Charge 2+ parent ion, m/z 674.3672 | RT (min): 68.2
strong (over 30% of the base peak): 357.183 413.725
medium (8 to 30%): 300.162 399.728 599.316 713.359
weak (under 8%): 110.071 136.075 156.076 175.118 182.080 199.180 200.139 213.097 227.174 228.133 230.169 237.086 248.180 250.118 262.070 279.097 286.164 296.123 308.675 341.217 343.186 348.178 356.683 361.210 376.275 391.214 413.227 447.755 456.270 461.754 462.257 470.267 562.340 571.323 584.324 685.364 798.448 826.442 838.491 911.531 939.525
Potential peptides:
  [+229.1629]-MTHNLLLNY	near certain
Modified residues: a TMT 6/10/11-plex tag on the N-terminus
Matched intensity: 74%
Backbone bonds with an ion: 8 of 8
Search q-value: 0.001
Observed mass: 1346.720 Da
Order taken from the database: none
Marked peaks: 110.071 (imm. H) | 136.075 (imm. Y) | 182.080 (y1) | 199.180 (LL-CO internal) | 200.139 (NL-CO internal) | 227.174 (LL internal) | 228.133 (NL internal) | 230.169 (whole tag) | 279.097 (y2-NH3) | 296.123 (y2) | 341.217 (NLL internal) | 348.178 (b4-H2O(2+)) | 357.183 (b4(2+)) | 361.210 (b1) | 413.725 (b5(2+)) | 461.754 (b6-NH3(2+)) | 462.257 (b2) | 470.267 (b6(2+)) | 571.323 (a3) | 599.316 (b3) | 685.364 (a4) | 713.359 (b4) | 798.448 (a5) | 826.442 (b5) | 911.531 (a6) | 939.525 (b6)

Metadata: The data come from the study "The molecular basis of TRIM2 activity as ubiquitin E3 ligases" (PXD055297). The study covers Homo sapiens and Mus musculus. The sample: method: TMT isobaric labelling, high pH reversed-phase fractionation, nanoLC-MS/MS DDA; fraction: fraction 3. Enzymatic digestion was performed using trypsin. For these spectra the fragmentation method was HCD.